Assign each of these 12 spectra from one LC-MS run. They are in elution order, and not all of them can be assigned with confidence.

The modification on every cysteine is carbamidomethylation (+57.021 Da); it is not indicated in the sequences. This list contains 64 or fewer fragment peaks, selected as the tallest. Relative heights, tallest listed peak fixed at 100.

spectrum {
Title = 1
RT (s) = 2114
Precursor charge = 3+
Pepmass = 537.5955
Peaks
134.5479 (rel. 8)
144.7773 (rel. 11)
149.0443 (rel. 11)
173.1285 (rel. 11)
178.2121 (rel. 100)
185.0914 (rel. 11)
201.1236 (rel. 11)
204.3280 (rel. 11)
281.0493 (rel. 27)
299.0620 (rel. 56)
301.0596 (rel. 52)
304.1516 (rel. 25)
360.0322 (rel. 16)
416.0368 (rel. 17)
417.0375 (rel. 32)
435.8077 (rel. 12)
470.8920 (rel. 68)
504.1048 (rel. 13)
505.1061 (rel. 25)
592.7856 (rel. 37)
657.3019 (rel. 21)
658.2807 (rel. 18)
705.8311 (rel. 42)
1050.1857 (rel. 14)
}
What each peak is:
658.2807	y5
592.7856	y9++
657.3019	y10++ +E
705.8311	y11++ +P
470.8920	y11+++
201.1236	b2 +LS
173.1285	a2
Top hit: LSPEGQK[GG]VDHCAR (90%)
Protein: Tripartite motif-containing protein 5 (TRIM5, Q9C035); Order not fixed by the main ion series: L1-S2, G5-V8, D9-R13

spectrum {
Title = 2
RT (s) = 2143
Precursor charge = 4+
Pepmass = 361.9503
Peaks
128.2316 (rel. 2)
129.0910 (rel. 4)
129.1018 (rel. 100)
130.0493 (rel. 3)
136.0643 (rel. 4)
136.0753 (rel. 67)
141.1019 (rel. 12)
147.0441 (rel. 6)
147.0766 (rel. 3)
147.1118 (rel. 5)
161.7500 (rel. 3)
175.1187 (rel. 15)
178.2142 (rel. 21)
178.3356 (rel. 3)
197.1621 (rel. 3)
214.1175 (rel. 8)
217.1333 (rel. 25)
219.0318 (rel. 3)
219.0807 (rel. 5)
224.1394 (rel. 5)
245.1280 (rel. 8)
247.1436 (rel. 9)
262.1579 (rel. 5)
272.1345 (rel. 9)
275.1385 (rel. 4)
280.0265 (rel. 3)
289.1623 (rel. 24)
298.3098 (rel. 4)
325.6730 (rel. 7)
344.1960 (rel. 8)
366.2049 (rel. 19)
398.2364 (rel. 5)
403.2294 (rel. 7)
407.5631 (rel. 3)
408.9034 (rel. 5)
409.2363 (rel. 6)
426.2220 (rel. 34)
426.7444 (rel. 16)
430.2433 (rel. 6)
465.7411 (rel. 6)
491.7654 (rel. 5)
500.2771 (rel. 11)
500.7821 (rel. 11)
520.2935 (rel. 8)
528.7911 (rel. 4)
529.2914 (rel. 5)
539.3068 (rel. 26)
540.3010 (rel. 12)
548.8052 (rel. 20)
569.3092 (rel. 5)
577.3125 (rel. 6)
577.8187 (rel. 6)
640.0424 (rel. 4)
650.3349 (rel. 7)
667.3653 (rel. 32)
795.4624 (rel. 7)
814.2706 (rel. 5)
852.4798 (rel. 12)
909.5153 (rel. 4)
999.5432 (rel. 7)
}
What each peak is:
175.1187	y1 +R
289.1623	y2 +N
426.2220	y3 +H
539.3068	y4 +L
667.3653	y5 +Q
795.4624	y6 +K
398.2364	y6++
520.2935	y8++ +PF
650.3349	b4
325.6730	b4++
272.1345	y2-NH3
136.0753	imm(Y)
Top hit: YK[GG]PFKQLHNR (55%); alternatively YKPFK[GG]QLHNR (45%)
Same sequence; the site is what is uncertain.
Protein: Poly [ADP-ribose] polymerase 1 (PARP1, P09874)

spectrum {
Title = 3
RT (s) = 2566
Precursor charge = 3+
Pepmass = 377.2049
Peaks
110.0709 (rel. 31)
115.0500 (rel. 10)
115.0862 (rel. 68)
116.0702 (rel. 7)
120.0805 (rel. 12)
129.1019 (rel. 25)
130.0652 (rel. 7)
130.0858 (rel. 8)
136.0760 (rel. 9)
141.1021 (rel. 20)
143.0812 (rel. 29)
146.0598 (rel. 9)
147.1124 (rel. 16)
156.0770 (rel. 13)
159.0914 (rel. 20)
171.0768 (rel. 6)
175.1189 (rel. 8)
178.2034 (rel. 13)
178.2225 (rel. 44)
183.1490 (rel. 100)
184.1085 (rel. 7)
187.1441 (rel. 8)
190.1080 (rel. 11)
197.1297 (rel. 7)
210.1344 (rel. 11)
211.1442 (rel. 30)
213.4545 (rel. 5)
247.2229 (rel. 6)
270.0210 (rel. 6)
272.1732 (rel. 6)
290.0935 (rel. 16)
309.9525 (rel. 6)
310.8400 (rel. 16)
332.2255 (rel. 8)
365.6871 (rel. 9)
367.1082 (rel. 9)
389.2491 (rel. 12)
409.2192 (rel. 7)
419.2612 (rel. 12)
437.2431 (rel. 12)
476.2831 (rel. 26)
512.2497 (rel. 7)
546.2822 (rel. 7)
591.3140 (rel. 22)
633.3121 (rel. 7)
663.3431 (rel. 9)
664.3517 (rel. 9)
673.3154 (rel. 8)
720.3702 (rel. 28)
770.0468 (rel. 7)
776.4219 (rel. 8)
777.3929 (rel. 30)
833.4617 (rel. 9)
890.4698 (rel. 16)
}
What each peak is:
147.1124	y1 +K
389.2491	y2 +K[GG]
476.2831	y3 +S
591.3140	y4 +D
777.3929	y5 +W
890.4698	y6 +L
143.0812	b2 +AA
129.1019	y1-H2O
130.0858	y1-NH3
115.0862	a2
512.2497	internal PLWD
159.0914	imm(W)
Top hit: AAPLWDSK[GG]K (99%)
Order not fixed by the main ion series: none

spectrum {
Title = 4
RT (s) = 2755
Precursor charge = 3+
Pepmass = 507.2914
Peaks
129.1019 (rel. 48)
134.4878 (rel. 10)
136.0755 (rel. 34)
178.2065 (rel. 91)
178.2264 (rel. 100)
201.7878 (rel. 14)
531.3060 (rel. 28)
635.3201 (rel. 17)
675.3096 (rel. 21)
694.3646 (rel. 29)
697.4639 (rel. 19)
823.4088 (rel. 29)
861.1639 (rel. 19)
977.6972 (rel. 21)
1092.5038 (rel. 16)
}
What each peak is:
531.3060	y4
694.3646	y5 +Y
823.4088	y6 +E
697.4639	b7
136.0755	imm(Y)
Top hit: KLVSAVVEYGGK[GG]R (90%)
Protein: Vacuolar protein sorting-associated protein 45 (VPS45, Q9NRW7); Order not fixed by the main ion series: K1-V7, G10-R13

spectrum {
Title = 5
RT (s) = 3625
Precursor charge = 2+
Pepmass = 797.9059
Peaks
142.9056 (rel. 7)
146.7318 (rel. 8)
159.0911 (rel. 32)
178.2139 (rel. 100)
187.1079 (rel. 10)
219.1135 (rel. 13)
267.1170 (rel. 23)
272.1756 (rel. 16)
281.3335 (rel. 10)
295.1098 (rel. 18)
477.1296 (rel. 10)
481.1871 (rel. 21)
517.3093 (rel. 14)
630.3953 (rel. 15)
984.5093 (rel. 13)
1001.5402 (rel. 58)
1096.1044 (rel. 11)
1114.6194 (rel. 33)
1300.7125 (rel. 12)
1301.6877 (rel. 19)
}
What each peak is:
517.3093	y3 +K[GG]QK
630.3953	y4 +L
1001.5402	y7 +NQE
1114.6194	y8 +I
1300.7125	y9 +W
295.1098	b2 +YM
481.1871	b3 +W
984.5093	y7-NH3
267.1170	a2
159.0911	imm(W)
Top hit: YMWINQELK[GG]QK (95%); alternatively YMWINQELKQK[GG] (5%)
Same sequence; the site is what is uncertain.
Protein: Kinesin-like protein KIF7 (KIF7, Q2M1P5); Order not fixed by the main ion series: Y1-M2, N5-E7, K9-K11

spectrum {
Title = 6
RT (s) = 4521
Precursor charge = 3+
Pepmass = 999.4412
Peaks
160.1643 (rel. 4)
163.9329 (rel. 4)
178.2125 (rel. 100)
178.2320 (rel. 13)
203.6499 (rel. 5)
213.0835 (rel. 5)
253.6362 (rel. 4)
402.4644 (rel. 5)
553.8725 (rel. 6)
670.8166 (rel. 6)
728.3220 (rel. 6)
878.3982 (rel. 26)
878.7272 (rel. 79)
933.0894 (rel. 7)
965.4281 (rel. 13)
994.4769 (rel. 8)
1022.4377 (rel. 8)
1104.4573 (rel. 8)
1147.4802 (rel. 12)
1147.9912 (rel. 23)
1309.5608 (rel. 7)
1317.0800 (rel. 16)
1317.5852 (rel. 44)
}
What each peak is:
670.8166	y12++
728.3220	y13++ +D
965.4281	y17++
1022.4377	y18++ +N
1147.4802	y20++ +SY
1317.0800	y22++ +PK[GG]
1309.5608	b23-H2O++
1147.9912	y20++ 13C
1317.5852	y22++ 13C
Top hit: [Acetyl]-SAYPK[GG]SYNPFDDDGEDEGARPAPWR (90%)
Protein: Synaptosomal-associated protein 29 (SNAP29, O95721); Order not fixed by the main ion series: S1-Y3, P4-K5, S6-Y7, P9-D12, G14-R25

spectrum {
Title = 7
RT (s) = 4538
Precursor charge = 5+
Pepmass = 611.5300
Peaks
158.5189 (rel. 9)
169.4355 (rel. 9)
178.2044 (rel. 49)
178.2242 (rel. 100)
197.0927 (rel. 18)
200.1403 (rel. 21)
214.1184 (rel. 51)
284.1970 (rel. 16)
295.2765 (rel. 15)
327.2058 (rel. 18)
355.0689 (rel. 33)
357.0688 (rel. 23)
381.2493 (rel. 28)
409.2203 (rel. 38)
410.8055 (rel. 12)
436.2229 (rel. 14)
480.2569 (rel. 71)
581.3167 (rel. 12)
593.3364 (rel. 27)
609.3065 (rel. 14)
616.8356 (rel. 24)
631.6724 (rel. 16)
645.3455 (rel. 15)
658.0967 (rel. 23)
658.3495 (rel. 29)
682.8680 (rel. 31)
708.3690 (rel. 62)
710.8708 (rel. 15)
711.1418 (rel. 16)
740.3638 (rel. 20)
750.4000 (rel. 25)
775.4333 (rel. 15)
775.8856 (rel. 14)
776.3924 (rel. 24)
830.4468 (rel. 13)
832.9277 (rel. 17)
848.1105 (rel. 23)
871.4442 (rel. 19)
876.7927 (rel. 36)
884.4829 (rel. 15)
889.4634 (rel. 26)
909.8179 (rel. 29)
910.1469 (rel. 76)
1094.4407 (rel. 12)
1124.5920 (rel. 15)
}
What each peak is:
409.2203	y3 +FSR
480.2569	y4 +A
593.3364	y5 +I
708.3690	y6 +D
871.4442	y7 +Y
436.2229	y7++
740.3638	y12++
775.8856	y13++ +A
1124.5920	y18++
876.7927	y22+++
909.8179	y23+++ +V
214.1184	b2 +VN
327.2058	b3 +L
197.0927	b2-NH3
776.3924	y13++ 13C
910.1469	y23+++ 13C
Top hit: VNLVSGHVK[GG]TQLIAHDKEVYDIAFSR (90%)
Protein: DDB1- and CUL4-associated factor 7 (DCAF7, P61962); Order not fixed by the main ion series: V1-N2, S5-V8, K9-I13, H15-V19, F24-R26

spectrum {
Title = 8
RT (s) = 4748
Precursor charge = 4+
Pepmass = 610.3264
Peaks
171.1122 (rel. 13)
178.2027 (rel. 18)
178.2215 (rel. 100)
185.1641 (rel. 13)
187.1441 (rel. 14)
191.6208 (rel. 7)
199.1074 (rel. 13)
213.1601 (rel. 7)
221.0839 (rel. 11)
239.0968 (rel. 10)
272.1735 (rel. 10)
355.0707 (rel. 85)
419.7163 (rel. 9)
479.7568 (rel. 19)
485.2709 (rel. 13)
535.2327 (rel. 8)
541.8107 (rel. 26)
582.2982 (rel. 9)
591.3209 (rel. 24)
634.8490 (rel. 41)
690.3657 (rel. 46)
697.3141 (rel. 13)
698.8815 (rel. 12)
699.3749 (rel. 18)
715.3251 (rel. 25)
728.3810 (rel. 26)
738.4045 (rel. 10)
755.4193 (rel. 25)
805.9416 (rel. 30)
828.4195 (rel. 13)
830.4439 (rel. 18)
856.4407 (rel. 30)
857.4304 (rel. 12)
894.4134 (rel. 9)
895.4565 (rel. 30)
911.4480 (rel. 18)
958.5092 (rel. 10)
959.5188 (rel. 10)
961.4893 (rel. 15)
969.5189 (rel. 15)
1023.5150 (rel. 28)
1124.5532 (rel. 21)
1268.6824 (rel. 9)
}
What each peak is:
591.3209	y4
728.3810	y5 +H
856.4407	y6 +Q
969.5189	y7 +I
485.2709	y7++
541.8107	y8++ +L
1268.6824	y9 +W
634.8490	y9++
698.8815	y10++ +Q
755.4193	y11++ +L
805.9416	y12++ +T
715.3251	b6
828.4195	b7 +I
419.7163	y6-H2O++
690.3657	y10-NH3++
582.2982	b5-H2O
697.3141	b6-H2O
911.4480	b8-H2O
Top hit: EKDNIDITLQWLIQHSK[GG]SR (99%)
Order not fixed by the main ion series: E1-D6, S16-R19

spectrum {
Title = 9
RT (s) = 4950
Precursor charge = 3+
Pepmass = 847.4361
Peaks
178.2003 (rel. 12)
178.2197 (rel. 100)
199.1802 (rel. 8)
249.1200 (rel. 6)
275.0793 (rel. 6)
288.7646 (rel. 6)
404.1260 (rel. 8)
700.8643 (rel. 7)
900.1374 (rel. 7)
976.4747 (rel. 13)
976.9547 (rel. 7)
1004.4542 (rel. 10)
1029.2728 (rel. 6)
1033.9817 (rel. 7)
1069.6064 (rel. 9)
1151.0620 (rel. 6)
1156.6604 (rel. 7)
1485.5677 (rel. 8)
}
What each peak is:
1156.6604	y9
275.0793	b2 +CN
404.1260	b3 +E
Top hit: CNEPAVWSQLAQAQLQK[GG]DLVK (55%); alternatively CNEPAVWSQLAQAQLQKDLVK[GG] (5%); alternatively another sequence or form (40%)
Same sequence; the site is what is uncertain.

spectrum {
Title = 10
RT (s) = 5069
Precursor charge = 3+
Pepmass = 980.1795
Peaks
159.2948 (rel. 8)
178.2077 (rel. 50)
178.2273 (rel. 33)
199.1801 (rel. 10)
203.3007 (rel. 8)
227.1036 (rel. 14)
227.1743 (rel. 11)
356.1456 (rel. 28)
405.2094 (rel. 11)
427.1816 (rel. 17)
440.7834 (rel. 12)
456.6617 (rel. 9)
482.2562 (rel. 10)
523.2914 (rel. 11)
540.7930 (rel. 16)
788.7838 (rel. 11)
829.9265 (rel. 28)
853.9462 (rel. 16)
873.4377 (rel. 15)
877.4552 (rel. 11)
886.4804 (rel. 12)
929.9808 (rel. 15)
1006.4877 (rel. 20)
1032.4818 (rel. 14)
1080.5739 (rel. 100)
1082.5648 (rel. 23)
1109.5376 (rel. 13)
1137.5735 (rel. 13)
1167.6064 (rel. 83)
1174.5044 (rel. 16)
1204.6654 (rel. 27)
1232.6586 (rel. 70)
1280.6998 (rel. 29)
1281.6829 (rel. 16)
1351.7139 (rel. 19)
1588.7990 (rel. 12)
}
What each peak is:
1080.5739	y9
540.7930	y9++
1167.6064	y10 +S
1280.6998	y11 +L
1351.7139	y12 +A
853.9462	y15++ +PEE
227.1743	b2 +LL
877.4552	b7
1232.6586	b9 +K[GG]I
829.9265	b13++
886.4804	b14++ +L
929.9808	b15++ +S
199.1801	a2
1204.6654	a9
227.1036	internal PE
356.1456	internal PEE
427.1816	internal PEEA
Top hit: LLDTYRDK[GG]IPEEALSPSYLTVCLK (90%)
Protein: E3 ubiquitin-protein ligase RNF213 (RNF213, Q63HN8); Order not fixed by the main ion series: D3-D7, K8-I9, P10-E12, P16-K24

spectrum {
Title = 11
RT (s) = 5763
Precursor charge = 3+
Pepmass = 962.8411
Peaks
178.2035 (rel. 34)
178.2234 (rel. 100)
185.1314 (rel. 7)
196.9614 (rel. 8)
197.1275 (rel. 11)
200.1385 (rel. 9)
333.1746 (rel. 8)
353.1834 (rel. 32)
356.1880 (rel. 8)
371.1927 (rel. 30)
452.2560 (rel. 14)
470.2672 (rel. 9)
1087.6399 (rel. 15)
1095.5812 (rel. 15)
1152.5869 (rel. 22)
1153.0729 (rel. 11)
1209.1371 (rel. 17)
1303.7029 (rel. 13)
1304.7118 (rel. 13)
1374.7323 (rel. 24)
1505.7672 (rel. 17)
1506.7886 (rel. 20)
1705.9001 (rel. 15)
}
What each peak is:
1087.6399	y8
1303.7029	y10 +SE
1374.7323	y11 +A
1505.7672	y12 +M
1705.9001	y14 +SI
1152.5869	y20++
1209.1371	y21++ +L
371.1927	b3 +ELQ
470.2672	b4 +V
353.1834	b3-H2O
452.2560	b4-H2O
1304.7118	y10 13C
Top hit: ELQVLDGANIQSIMASEK[GG]QVNILMK (90%)
Protein: Exocyst complex component 1 (EXOC1, Q9NV70); Order not fixed by the main ion series: E1-Q3, D6-Q11, S12-I13, S16-E17, K18-K25

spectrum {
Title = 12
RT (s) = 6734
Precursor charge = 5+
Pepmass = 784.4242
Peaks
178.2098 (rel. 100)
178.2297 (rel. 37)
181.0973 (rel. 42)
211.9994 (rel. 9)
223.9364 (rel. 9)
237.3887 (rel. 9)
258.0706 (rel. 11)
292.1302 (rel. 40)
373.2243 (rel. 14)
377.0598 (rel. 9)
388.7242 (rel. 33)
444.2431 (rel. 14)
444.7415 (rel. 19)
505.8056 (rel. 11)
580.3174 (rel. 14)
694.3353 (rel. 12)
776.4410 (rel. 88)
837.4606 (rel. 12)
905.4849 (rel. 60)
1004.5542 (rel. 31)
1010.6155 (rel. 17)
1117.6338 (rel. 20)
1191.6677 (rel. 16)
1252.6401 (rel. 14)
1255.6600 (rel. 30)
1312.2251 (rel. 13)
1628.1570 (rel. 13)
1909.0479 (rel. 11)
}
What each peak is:
580.3174	y6
776.4410	y8 +PV
388.7242	y8++
905.4849	y9 +E
1004.5542	y10 +V
1117.6338	y11 +L
1252.6401	y22++
292.1302	b2 +YQ
444.2431	y9-H2O++
373.2243	internal PFK
Top hit: YQPFKPLSIGGIIILK[GG]DTSEDIEELVEPVAAHGPK (35%); alternatively YQPFK[GG]PLSIGGIIILKDTSEDIEELVEPVAAHGPK (20%); alternatively another sequence or form (45%)
Same sequence; the site is what is uncertain.

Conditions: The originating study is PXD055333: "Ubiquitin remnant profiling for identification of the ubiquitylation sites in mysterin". The sample under study is from Homo sapiens. Recorded for this sample: strain: HEK293T; material: cells; genotype: mysterin wild type overexpression; extract: K-ε-GG ubiquitin remnant peptide enrichment. enzyme=trypsin. Acquisition: HCD on Orbitrap Fusion Lumos.